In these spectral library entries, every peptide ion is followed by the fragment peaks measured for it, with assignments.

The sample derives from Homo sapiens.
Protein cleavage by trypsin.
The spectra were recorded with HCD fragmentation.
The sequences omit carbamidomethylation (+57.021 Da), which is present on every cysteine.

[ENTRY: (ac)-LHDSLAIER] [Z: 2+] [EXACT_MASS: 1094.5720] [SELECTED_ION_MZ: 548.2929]
(940.480 : 11.5) [y8]  (868.467 : 1.9)  (813.417 : 1.7)
(803.423 : 100.0) [y7]  (785.417 : 2.4) [y7-H2O]  (688.396 : 41.5) [y6]
(648.380 : 1.9)  (601.364 : 6.5) [y5]  (539.286 : 6.6) [prec-H2O^2]
(530.283 : 1.4)  (524.246 : 1.4)  (516.778 : 1.4)
(509.770 : 2.3)  (500.271 : 1.7)  (497.754 : 1.4)
(491.752 : 1.9)  (488.281 : 6.1) [y4]  (477.211 : 1.5) [b4-H2O]
(470.744 : 29.6) [y8^2]  (465.751 : 1.3)  (461.740 : 3.0) [y8-H2O^2]
(417.245 : 2.5) [y3]  (408.187 : 2.3) [b3]  (400.220 : 1.5) [y3-NH3]
(390.176 : 6.3) [b3-H2O]  (387.186 : 6.9) [int. DSLA]  (362.184 : 1.4)
(340.125 : 1.7) [int. HDS]  (316.150 : 3.5) [int. DSL]  (304.162 : 2.3) [y2]
(293.160 : 6.7) [b2]  (287.135 : 2.9) [y2-NH3]  (275.150 : 9.1) [b2-H2O]
(272.159 : 3.4) [int. SLA]  (269.125 : 2.5)  (265.165 : 5.6) [a2]
(261.159 : 1.4)  (253.092 : 11.5) [int. HD]  (247.155 : 35.3)
(243.134 : 1.7) [int. IE]  (234.123 : 6.4)  (232.140 : 1.6)
(231.160 : 2.0)  (226.119 : 2.8)  (225.123 : 1.3) [int. IE-H2O]
(225.099 : 1.5) [int. HD-CO]  (219.160 : 23.2)  (206.438 : 1.4)
(202.134 : 2.8)  (181.108 : 1.6)  (175.119 : 16.4) [y1]
(171.112 : 1.3)  (166.061 : 6.7)  (158.092 : 1.7) [y1-NH3]
(155.081 : 3.8)  (152.082 : 2.0)  (147.112 : 3.0)
(136.075 : 7.8)  (130.086 : 3.1)  (129.102 : 5.6)
(128.107 : 13.4) [a1]  (127.087 : 2.6)  (120.081 : 2.4)
(110.071 : 14.0) [immonium H]
Reliability: 99%

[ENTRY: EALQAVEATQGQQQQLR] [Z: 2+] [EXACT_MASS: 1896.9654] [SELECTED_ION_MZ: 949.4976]
(1688.671 : 18.0)  (1456.759 : 64.7) [y13]  (1385.737 : 73.4) [y12]
(1286.641 : 100.0) [y11]  (1262.016 : 15.1)  (1157.612 : 48.6) [y10]
(1086.578 : 72.5) [y9]  (985.517 : 49.9) [y8]  (859.459 : 16.3)
(857.453 : 81.7) [y7]  (800.449 : 17.1) [y6]  (795.452 : 16.7)
(612.334 : 18.4) [b6]  (565.102 : 16.7)  (513.268 : 20.5) [b5]
(495.260 : 24.7) [b5-H2O]  (442.239 : 16.6) [b4]  (433.242 : 10.7)
(356.472 : 10.5)  (348.234 : 12.3)  (313.189 : 11.5) [int. ALQ]
(313.027 : 15.8)  (295.013 : 14.7)  (288.205 : 11.1) [y2]
(244.169 : 12.4)  (207.025 : 9.8)  (201.088 : 12.3) [b2]
(175.120 : 21.6) [y1]  (165.009 : 8.6)  (140.545 : 7.8)
(111.120 : 8.2)
Reliability: 99%

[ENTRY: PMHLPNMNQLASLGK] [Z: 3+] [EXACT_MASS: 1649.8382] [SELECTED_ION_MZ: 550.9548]
(1054.463 : 7.2)  (990.572 : 9.8)  (961.519 : 6.6) [y9]
(935.436 : 11.3)  (877.493 : 100.0)  (860.483 : 7.1)
(856.406 : 7.9)  (855.386 : 22.1)  (830.472 : 27.1) [y8]
(821.381 : 28.0) [b7]  (778.421 : 68.4)  (716.428 : 28.4) [y7]
(711.386 : 17.5)  (707.392 : 33.2)  (699.406 : 9.6) [y7-NH3]
(692.414 : 7.4)  (690.339 : 46.0) [b6]  (613.764 : 27.5)
(588.371 : 54.2) [y6]  (575.318 : 6.5)  (566.281 : 8.6)
(533.259 : 7.4)  (532.246 : 10.9) [b9^2]  (479.245 : 63.5) [b4]
(475.288 : 94.7) [y5]  (474.717 : 7.5)  (468.215 : 19.9) [b8^2]
(451.250 : 19.3) [a4]  (430.750 : 11.1)  (421.187 : 6.8)
(410.185 : 41.8)  (404.252 : 47.5) [y4]  (379.208 : 6.7)
(373.192 : 9.9)  (366.160 : 39.1) [b3]  (356.197 : 20.8)
(345.673 : 31.9) [b6^2]  (341.217 : 6.8)  (337.129 : 6.5)
(333.194 : 6.9)  (319.122 : 95.1)  (317.219 : 23.3) [y3]
(251.150 : 21.5)  (243.110 : 6.7)  (242.150 : 8.1)
(227.176 : 49.2)  (217.137 : 21.5)  (215.139 : 10.4)
(212.103 : 9.0)  (204.135 : 56.7) [y2]  (199.181 : 63.8)
(187.144 : 32.8)  (187.087 : 6.9)  (186.124 : 7.3) [y2-H2O]
(177.102 : 8.5)  (175.119 : 10.6)  (159.092 : 50.9)
(147.113 : 50.8) [y1]  (143.118 : 11.4)  (136.076 : 63.5)
(130.087 : 27.1) [y1-NH3]  (129.102 : 52.6) [y1-H2O]  (123.081 : 18.3)
(120.081 : 36.0)
Reliability: 99%

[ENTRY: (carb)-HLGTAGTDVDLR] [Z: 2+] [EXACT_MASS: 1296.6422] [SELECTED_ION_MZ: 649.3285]
(1117.588 : 10.3) [y11]  (1079.518 : 1.1)  (1078.527 : 1.1)
(1004.502 : 18.5) [y10]  (987.487 : 2.7) [y10-H2O iso1]  (986.492 : 2.3) [y10-H2O]
(967.447 : 1.3)  (961.470 : 2.6)  (947.476 : 3.4) [y9]
(846.431 : 10.2) [y8]  (775.394 : 9.0) [y7]  (757.384 : 1.2) [y7-H2O]
(718.371 : 2.9) [y6]  (646.300 : 2.9)  (617.372 : 4.9)
(617.327 : 14.6) [y5]  (616.365 : 3.3)  (592.334 : 1.2)
(581.325 : 3.0)  (502.298 : 8.4) [y4]  (488.226 : 1.0)
(435.198 : 1.3)  (417.188 : 16.8)  (391.209 : 3.0)
(391.172 : 1.1)  (389.193 : 1.1)  (376.276 : 6.6)
(351.178 : 2.6) [b3]  (334.151 : 15.6)  (308.171 : 1.1)
(306.156 : 6.2)  (294.156 : 9.5) [b2]  (290.160 : 4.4)
(288.203 : 100.0) [y2]  (277.129 : 6.5)  (271.176 : 6.3) [y2-NH3]
(256.092 : 1.0)  (251.150 : 22.2)  (249.135 : 14.3)
(233.140 : 1.3)  (230.170 : 17.0)  (223.155 : 25.4)
(201.123 : 2.1)  (181.072 : 48.1) [b1]  (178.134 : 4.1)
(175.119 : 22.4) [y1]  (164.045 : 2.8)  (158.118 : 1.1)
(158.092 : 5.2) [y1-NH3]  (156.113 : 3.3)  (153.077 : 38.1) [a1]
(138.066 : 4.2)  (136.051 : 3.1)  (131.138 : 16.8)
(130.141 : 13.5)  (129.138 : 12.2)  (129.132 : 12.0)
(128.128 : 11.1)  (127.131 : 11.5)  (127.125 : 6.5)
(126.128 : 10.0)  (112.087 : 1.4) [immonium R-NH3]  (110.072 : 66.0) [immonium H]
Reliability: 99%